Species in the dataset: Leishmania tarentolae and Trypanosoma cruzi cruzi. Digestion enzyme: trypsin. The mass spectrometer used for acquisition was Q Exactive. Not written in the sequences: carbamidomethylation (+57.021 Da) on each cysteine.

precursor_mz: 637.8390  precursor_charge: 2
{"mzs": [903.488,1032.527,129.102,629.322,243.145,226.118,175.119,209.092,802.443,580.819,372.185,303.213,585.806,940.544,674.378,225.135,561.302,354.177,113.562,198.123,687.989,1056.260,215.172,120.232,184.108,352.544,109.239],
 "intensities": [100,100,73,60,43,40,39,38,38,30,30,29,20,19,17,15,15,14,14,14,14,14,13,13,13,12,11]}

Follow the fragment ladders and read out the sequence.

Taking the precursor at m/z 637.8390 with its charge of 2+, we get a neutral mass of 1273.663 Da.

y series (read from the C-terminus; start 19.018, water plus a proton):
y1 175.119: +156.101 = R
y2 303.213: +128.094 = K
y4 561.302: +258.089 = possibly E + E
y5 674.378: +113.076 = L/I
y ion 802.443: +128.065 = maybe Q, or A + G; order not shown
y ion 903.488: +101.045 = T
y ion 1032.527: +129.039 = E
MH+ minus the last y ion: 242.14 = maybe E + L/I, or K + N; order not shown

b ladder as read from the N-terminus, with a proton (1.007) as the base:
b2 243.145: +242.138 = maybe E + L/I, or K + N; order not shown
b3 372.185: +129.040 = E

Partial sequence: (242.138 Da)ET(128.065 Da)L(258.089 Da)KR. L = Leu or Ile.

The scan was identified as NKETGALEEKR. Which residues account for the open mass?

Gap 242.138 -> NK (242.138)
Gap 128.065 -> GA (128.059)
Gap 258.089 -> EE (258.085)
Peptide mass: 1273.663 Da (calculated).

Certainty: very strong, 99%
Ions assigned: {"y1": 175.119, "y2": 303.213, "y4": 561.302, "y5": 674.378, "y7": 802.443, "y8": 903.488, "y9": 1032.527, "y10(2+)": 580.819, "b2": 243.145, "b3": 372.185, "b2-H2O": 225.135, "b2-NH3": 226.118, "b3-H2O": 354.177, "precursor-NH3(2+)": 629.322}